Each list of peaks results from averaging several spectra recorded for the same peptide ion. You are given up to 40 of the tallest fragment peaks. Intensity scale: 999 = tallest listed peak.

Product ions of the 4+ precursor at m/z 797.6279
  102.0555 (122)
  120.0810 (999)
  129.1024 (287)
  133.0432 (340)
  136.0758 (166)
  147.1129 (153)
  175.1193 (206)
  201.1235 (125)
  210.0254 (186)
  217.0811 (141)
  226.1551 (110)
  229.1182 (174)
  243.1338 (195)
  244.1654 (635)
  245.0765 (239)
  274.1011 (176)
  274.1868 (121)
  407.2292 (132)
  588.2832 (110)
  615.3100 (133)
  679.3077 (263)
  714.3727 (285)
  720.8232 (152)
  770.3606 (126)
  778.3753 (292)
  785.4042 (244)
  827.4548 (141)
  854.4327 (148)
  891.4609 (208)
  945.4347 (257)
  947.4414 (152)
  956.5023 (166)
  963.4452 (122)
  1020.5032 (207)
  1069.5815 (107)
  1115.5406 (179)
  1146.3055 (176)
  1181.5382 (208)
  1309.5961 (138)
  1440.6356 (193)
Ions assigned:
147.1129	y1
244.1654	y2
407.2292	y3
947.4414	y8
1181.5382	y10
1309.5961	y11
1440.6356	y12
720.8232	y12 2+
770.3606	y13 2+
963.4452	y17 2+
245.0765	b2
714.3727	b6
785.4042	b7
945.4347	b8
1115.5406	b10
129.1024	y1-H2O
226.1551	y2-H2O
217.0811	a2
201.1235	int DL-CO
229.1182	int DL
243.1338	int EL
274.1011	int SAD
102.0555	immonium E
120.0810	immonium F
133.0432	immonium C(cam)
136.0758	immonium Y
Call: DELKDLAC(+57.02)LGFSADLVMQSFC(+57.02)HTAAYPK (confidence 99%)
Modifications: carbamidomethylation on C8 and carbamidomethylation on C21
Calculated monoisotopic mass: 3186.4824 Da
Explained intensity: 71%
Bond coverage: 14 of 27
From protein: Aconitate hydratase B (acnB, P36683)
Residues: 423-450
Species: Escherichia coli
Order not shown by the fragments: D1-E2, L3-L6, L9-G10, S12-L15, S19-F20, C21-A25

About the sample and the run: Biological source: Escherichia coli. How were the ions fragmented? By HCD.